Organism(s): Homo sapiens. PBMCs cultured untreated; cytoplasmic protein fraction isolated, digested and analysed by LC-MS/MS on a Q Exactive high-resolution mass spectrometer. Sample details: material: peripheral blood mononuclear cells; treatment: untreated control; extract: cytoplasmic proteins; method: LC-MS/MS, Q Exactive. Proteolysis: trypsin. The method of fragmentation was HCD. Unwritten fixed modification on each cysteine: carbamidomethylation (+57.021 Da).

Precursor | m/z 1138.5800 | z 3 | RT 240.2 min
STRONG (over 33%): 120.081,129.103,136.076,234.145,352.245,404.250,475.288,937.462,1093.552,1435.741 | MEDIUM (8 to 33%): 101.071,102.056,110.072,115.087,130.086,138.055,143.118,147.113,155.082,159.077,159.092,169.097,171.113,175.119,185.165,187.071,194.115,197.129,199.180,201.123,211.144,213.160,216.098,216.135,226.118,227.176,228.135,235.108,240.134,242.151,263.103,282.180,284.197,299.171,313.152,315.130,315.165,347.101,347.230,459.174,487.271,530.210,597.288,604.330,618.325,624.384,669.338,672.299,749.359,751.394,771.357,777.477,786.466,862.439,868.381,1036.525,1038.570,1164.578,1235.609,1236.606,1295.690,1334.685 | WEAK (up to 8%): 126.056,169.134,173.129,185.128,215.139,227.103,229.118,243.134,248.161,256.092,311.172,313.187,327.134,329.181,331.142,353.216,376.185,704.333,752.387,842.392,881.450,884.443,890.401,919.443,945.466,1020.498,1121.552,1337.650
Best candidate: DFIKNMITGTSQADCAVLIVAAGVGEFEAGISK with an M+1 precursor, good, 85%
Modified residues: only the fixed ones; Molecular formula: C149H242N38O49S2; Monoisotopic mass: 3411.7054 Da
Fragment assignments: 147.113: y1; 234.145: y2; 347.230: y3; 404.250: y4; 475.288: y5; 604.330: y6; 751.394: y7; 937.462: y9; 1036.525: y10; 1093.552: y11; 1164.578: y12; 1235.609: y13; 1334.685: y14; 263.103: b2; 376.185: b3; 618.325: b5; 749.359: b6; 862.439: b7; 1121.552: b10; 129.103: y1-H2O; 130.086: y1-NH3; 216.135: y2-H2O; 194.115: y4-NH3 2+; 919.443: y9-H2O; 868.381: b16-H2O 2+; 235.108: a2; 228.135: internal AGV; 242.151: internal VAA; 284.197: internal AVL; 299.171: internal VAAG; 315.130: internal QAD; 329.181: internal AGIS; 331.142: internal CAV; 347.101: internal ADC; 487.271: internal IKNM; 101.071: imm Q; 102.056: imm E; 120.081: imm F; 1236.606: y13 isotope